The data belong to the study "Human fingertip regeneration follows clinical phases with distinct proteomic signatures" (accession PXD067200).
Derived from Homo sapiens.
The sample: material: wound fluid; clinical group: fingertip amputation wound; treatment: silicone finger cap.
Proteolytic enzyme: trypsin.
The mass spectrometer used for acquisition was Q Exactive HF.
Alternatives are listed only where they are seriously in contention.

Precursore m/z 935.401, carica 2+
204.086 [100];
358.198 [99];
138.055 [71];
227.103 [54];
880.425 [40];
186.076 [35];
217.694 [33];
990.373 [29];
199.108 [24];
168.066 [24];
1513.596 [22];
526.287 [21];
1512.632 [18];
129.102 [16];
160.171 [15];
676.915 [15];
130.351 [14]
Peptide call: SC[Carbamidomethyl]DKTHTC[Carbamidomethyl]PPC[Carbamidomethyl]PAPEL
Chance of being right: 60%
Peak identities:
y3	358.20
y5	526.29
y8	880.43
b8	990.37